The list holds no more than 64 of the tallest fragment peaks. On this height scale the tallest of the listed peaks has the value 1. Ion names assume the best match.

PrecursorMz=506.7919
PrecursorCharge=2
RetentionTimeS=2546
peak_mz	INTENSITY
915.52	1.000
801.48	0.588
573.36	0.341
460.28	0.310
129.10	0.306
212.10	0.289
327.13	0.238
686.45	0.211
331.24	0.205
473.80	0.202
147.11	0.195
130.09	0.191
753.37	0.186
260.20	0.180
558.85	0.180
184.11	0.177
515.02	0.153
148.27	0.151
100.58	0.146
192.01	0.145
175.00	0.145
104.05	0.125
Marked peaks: y1-H2O at 129.10; y1-NH3 at 130.09; y1 at 147.11; a2 at 184.11; b2 at 212.10; y2 at 260.20; b3 at 327.13; y3 at 331.24; y4 at 460.28; y5 at 573.36; y6 at 686.45; b7 at 753.37; y7 at 801.48; y8 at 915.52
Proposed peptide: PNDLLEALK (0.99)
Error: +9.1 ppm
Bonds covered: 8 of 8
Species: Acididesulfobacillus acetoxydans
Neutral mass: 1011.569 Da

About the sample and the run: The sample originates from Acididesulfobacillus acetoxydans. Conditions of this sample: strain: DSM 29876; material: cells; medium: anoxic basal medium with glycerol and yeast extract; time: mid-exponential phase; treatment: nitrate as electron acceptor (20 mM nitrate). The sample was digested using trypsin. Fragmentation: HCD; instrument: Orbitrap Exploris 480.